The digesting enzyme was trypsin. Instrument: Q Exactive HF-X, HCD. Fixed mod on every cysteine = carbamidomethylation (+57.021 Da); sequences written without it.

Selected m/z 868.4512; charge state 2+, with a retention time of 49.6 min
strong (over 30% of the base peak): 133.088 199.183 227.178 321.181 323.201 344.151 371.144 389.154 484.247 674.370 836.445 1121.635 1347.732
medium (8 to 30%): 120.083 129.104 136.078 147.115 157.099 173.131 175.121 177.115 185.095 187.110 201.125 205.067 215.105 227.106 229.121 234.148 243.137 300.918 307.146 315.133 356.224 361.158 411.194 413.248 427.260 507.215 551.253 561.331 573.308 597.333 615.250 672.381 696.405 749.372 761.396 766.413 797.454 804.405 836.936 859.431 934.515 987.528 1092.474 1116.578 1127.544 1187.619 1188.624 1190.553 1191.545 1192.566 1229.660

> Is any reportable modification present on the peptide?
Yes (oxidation on M1).

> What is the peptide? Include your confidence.
1. M[Oxidation]GPSPEPNLTVLYSSK [0.90]

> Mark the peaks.
- 129.104: y1-H2O
- 136.078: Y immonium
- 147.115: y1
- 205.067: b2
- 234.148: y2
- 321.181: y3
- 361.158: a4
- 371.144: b4-H2O
- 389.154: b4
- 411.194: internal-PSPE
- 484.247: y4
- 551.253: b6-CH4SO
- 597.333: y5
- 615.250: b6
- 674.370: y12++
- 696.405: y6
- 766.413: y14++
- 797.454: y7
- 836.445: p-CH4SO++
- 859.431: p-H2O++
- 1121.635: y10
- 1347.732: y12

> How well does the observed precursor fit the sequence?
We calculate m/z 868.4322, so the error is +21.9 ppm.

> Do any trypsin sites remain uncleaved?
Count: 0.

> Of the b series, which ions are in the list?
b2, b4 and b6.